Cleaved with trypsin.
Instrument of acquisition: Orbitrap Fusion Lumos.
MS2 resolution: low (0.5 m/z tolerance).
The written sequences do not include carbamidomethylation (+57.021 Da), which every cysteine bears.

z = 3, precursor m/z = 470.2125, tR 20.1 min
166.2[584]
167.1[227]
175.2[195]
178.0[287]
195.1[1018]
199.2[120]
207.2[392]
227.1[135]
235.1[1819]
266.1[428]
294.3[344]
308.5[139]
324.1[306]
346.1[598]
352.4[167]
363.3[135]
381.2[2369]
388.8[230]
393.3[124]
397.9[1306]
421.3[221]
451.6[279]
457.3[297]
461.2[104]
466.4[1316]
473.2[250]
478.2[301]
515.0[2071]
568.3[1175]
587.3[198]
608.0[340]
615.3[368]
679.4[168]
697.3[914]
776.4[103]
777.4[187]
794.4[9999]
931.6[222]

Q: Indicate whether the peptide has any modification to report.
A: No, none to report.

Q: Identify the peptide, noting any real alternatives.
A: GHADPHPETYER [very strong, 99%]

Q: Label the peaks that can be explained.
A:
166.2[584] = n/a
167.1[227] = n/a
175.2[195] = n/a
178.0[287] = n/a
195.1[1018] = b2
199.2[120] = n/a
207.2[392] = n/a
227.1[135] = n/a
235.1[1819] = n/a
266.1[428] = b3
294.3[344] = n/a
308.5[139] = n/a
324.1[306] = n/a
346.1[598] = n/a
352.4[167] = n/a
363.3[135] = n/a
381.2[2369] = b4
388.8[230] = y6-H2O^2
393.3[124] = n/a
397.9[1306] = y6^2
421.3[221] = b8^2
451.6[279] = n/a
457.3[297] = y7-H2O^2
461.2[104] = n/a
466.4[1316] = y7^2
473.2[250] = n/a
478.2[301] = b5
515.0[2071] = y8^2
568.3[1175] = y4
587.3[198] = n/a
608.0[340] = y10^2
615.3[368] = b6
679.4[168] = n/a
697.3[914] = y5
776.4[103] = n/a
777.4[187] = n/a
794.4[9999] = y6
931.6[222] = y7

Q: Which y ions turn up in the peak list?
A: y4, y5, y6, y7, y8 and y10.